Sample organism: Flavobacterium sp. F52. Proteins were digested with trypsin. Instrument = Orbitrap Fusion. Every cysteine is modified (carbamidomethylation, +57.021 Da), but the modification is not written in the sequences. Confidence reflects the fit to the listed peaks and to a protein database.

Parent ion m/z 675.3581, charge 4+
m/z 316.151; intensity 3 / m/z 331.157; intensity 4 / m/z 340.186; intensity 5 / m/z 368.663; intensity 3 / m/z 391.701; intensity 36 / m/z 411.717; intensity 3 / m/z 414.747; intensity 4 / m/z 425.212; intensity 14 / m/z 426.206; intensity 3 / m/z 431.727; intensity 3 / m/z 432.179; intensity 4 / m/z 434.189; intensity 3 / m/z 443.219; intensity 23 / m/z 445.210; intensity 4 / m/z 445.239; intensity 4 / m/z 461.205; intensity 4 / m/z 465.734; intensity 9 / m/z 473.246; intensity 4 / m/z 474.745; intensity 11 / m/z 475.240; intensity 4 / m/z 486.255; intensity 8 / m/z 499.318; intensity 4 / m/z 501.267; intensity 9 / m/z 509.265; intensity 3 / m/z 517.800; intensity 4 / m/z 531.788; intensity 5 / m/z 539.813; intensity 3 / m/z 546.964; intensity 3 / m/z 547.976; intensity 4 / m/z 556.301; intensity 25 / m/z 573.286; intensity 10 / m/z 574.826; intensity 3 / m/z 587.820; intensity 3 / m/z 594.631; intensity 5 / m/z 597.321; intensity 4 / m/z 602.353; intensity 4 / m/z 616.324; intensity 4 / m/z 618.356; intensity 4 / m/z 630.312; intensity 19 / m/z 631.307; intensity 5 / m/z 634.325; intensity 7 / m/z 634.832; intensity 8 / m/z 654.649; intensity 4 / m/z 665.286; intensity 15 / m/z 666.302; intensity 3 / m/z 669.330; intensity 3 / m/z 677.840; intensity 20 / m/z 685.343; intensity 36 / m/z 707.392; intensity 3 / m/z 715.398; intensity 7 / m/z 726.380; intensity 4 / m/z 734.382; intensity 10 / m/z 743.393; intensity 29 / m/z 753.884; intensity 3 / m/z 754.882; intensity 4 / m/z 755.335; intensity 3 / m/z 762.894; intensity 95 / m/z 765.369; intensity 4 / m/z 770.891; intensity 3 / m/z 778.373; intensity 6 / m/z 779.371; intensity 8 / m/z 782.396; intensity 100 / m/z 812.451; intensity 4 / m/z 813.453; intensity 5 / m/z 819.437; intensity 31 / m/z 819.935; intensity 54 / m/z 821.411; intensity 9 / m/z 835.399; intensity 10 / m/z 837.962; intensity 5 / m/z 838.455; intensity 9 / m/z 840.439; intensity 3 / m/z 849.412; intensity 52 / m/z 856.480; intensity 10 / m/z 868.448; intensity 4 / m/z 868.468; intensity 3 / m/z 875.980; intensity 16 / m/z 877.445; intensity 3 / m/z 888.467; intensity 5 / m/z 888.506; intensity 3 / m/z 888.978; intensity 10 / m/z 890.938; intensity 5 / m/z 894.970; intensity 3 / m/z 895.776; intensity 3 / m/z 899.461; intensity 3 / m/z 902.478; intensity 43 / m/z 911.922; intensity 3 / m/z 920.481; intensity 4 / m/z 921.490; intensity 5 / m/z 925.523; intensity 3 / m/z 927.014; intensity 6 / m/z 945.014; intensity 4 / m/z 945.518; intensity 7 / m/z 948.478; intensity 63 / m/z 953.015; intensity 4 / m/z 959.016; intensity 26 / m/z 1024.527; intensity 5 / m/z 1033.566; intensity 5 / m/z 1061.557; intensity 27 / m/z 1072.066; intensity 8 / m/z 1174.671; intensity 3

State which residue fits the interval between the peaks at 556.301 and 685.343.
With a residue mass of 129.043, glutamate (E) matches the gap of 129.042.

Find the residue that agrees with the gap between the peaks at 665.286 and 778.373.
Delta = 113.087; match: leucine or isoleucine (L/I) (residue mass 113.084).

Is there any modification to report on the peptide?
No, there is none to report.

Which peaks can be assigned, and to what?
443.219 is y3 +MHR; 556.301 is y4 +I; 685.343 is y5 +E; 782.396 is y6 +P; 391.701 is y6(2+); 1024.527 is y8 +EI; 634.325 is y10(2+) +KD; 677.840 is y11(2+) +S; 734.382 is y12(2+) +I; 762.894 is y13(2+) +G; 819.437 is y14(2+) +L; 875.980 is y15(2+) +L; 925.523 is y16(2+) +V; 665.286 is b5; 778.373 is b6 +I; 849.412 is b7 +A; 425.212 is b7(2+); 948.478 is b8 +V; 474.745 is b8(2+); 1061.557 is b9 +L; 587.820 is b10(2+) +L; 837.962 is b15(2+); 902.478 is b16(2+) +E; 959.016 is b17(2+) +I; 1072.066 is b19(2+) +PE; 765.369 is y6-17; 669.330 is y11-17(2+); 753.884 is y13-18(2+); 465.734 is b8-18(2+); 707.392 is b13-18(2+); 821.411 is a7; 920.481 is a8; 1033.566 is a9; 340.186 is EIP internal; 486.255 is KDEI internal; 634.832 is y10(2+) iso1; 819.935 is y14(2+) iso1

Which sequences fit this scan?
YDRETIAVLLGISKDEIPEIMHR (confidence 99%)

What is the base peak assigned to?
m/z 782.396 represents y6, namely the last 6 residues (PEIMHR), charge 1+.

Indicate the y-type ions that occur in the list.
y3, y4, y5, y6, y8, y10, y11, y12, y13, y14, y15 and y16.